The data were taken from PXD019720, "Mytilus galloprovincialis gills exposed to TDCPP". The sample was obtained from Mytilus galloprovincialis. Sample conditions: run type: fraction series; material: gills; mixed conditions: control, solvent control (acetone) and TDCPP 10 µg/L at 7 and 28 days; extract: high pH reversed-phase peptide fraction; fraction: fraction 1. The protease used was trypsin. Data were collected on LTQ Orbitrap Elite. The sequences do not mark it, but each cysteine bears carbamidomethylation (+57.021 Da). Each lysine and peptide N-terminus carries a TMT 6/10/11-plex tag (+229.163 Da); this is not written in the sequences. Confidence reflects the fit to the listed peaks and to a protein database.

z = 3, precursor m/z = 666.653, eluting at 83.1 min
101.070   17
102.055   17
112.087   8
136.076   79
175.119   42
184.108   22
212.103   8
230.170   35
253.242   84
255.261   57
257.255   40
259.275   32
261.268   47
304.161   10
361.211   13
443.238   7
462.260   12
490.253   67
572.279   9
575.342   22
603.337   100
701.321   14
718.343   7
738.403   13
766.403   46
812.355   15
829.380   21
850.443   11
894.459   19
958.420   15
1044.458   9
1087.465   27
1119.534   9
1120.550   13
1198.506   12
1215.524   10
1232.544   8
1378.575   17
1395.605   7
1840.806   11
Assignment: MELYQEEQEERER (99%)
Formula: C80[13C]4H133N22[15N]O31S
Calculated mass: 1996.9363 Da
Bonds covered: 8 of 12
From protein: Meiosis-specific nuclear structural protein 1 (MGAL_10B002829, A0A8B6FQY4)
Location: 356-368
Organism: Mytilus galloprovincialis
Stretches of unproven order: E6-Q8, E9-R11
Labelled peaks: 101.070 Q immonium, 102.055 E immonium, 112.087 R-NH3 immonium, 136.076 Y immonium, 175.119 y1, 230.170 tag ion, 304.161 y2, 361.211 b1, 443.238 y3-NH3, 462.260 a2, 490.253 b2, 572.279 y4-NH3, 575.342 a3, 603.337 b3, 701.321 y5-NH3, 718.343 y5, 738.403 a4, 766.403 b4, 829.380 y6-NH3, 894.459 b5, 958.420 y7-NH3, 1087.465 y8-NH3, 1215.524 y9-NH3, 1232.544 y9, 1378.575 y10-NH3, 1395.605 y10